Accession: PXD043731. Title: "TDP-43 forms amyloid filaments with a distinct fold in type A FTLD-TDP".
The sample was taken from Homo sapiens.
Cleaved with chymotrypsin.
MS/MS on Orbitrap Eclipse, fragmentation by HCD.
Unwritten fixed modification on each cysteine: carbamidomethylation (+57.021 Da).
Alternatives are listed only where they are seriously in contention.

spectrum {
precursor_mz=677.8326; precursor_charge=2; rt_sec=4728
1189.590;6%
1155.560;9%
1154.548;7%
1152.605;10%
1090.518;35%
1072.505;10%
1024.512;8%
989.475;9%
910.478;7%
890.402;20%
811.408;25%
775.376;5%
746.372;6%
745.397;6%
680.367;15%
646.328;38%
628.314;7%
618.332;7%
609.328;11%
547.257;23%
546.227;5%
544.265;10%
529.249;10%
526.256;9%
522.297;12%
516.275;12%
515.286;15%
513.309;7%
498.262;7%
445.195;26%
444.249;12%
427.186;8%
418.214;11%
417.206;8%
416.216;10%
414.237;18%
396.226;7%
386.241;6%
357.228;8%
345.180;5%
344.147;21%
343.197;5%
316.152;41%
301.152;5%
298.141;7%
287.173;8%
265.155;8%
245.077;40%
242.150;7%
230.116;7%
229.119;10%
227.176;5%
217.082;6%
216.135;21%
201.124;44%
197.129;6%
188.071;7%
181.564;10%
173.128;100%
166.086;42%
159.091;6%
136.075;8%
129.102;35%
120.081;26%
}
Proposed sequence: SLDEVMASKEVF
Probability: 0.99
Lower-ranked matches: none close
Modifications: none
Formula: C59H95N13O21S
Theoretical neutral mass: 1353.6486 Da
Error: +1.5 ppm
Bond coverage: 9 of 11
From protein: Sterol carrier protein 2 (SCP2, P22307)
Protein's organism: Homo sapiens
Residues the ladder does not order: S1-L2, K9-E10
Interpreted peaks: imm F = 120.081, y1 = 166.086, a2 = 173.128, b2 = 201.124, internal-SK = 216.135, internal-DE-CO = 217.082, internal-LD = 229.119, internal-DE = 245.077, y2 = 265.155, internal-ASK = 287.173, b3-H2O = 298.141, b3 = 316.152, internal-DEV = 344.147, internal-SKE = 345.180, internal-ASKE = 416.216, internal-MASK = 418.214, b4-H2O = 427.186, internal-SKEV = 444.249, b4 = 445.195, y4 = 522.297, b5-H2O = 526.256, b5 = 544.265, y5 = 609.328, y6 = 680.367, y7 = 811.408, y8 = 910.478, b10-H2O = 1072.505, b10 = 1090.518, y10 = 1154.548, y10 iso1 = 1155.560, b11 = 1189.590